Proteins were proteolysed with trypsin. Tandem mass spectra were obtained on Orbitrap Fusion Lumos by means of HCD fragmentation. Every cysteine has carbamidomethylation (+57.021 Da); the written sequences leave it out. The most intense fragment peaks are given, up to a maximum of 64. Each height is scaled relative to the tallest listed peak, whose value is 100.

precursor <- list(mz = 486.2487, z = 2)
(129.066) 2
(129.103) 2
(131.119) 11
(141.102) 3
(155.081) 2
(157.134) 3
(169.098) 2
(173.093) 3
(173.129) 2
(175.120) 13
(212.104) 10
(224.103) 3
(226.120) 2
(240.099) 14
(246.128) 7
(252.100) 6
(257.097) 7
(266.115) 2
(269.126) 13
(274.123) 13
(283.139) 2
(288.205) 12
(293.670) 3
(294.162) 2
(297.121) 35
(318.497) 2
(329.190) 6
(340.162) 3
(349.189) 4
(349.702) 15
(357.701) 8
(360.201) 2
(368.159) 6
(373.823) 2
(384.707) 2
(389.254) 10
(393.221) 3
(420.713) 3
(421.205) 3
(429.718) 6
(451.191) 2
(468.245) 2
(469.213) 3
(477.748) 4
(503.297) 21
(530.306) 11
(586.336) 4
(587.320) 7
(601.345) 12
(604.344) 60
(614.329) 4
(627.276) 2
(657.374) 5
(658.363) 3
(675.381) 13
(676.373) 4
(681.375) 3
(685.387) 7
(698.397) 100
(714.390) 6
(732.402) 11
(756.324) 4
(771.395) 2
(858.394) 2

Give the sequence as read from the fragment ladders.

Neutral precursor mass: 970.483 Da, from m/z 486.2487 at charge 2+.

y series, read from the C-terminus, starting from water plus a proton (19.018):
y1 175.120: +156.102 = R
y2 288.205: +113.085 = L/I
y3 389.254: +101.049 = T
y4 503.297: +114.043 = N
y5 604.344: +101.047 = T
y6 675.381: +71.037 = A
y7 732.402: +57.021 = G
Remaining mass between the last y ion and MH+: 239.09 = a stretch of undetermined residues

b series, reading in from the N-terminus, initial value a proton (1.007):
b? 240.099: +239.092 = a stretch of undetermined residues
b? 297.121: +57.022 = G
b? 368.159: +71.038 = A

Sequence with mass gaps: (239.092 Da)GATNTLR. Mass does not tell L from I, so L stands for either.

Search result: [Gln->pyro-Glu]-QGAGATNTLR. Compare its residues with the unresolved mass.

239.092: [Gln->pyro-Glu]-QGA, 239.091 by calculation
Whole peptide: calculated 970.483 Da, measured 970.483.

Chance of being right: 99%
Ion assignments: 175.12: y1, 288.21: y2, 389.25: y3, 503.30: y4, 604.34: y5, 675.38: y6, 732.40: y7, 240.10: b3, 297.12: b4, 368.16: b5, 586.34: y5-H2O, 587.32: y5-NH3, 293.67: y5-H2O++, 294.16: y5-NH3++, 657.37: y6-H2O, 329.19: y6-H2O++, 714.39: y7-H2O, 357.70: y7-H2O++, 393.22: y8-H2O++, 451.19: b6-H2O, 212.10: a3, 269.13: a4, 340.16: a5, 129.07: int GA, 155.08: int AT-H2O, 173.09: int AT
Another precursor seems to contribute: ICPAGLQGR/2 at m/z 486.26, with 274.12: b2, 360.20: y3, 530.31: y5, 601.35: y6, 698.40: y7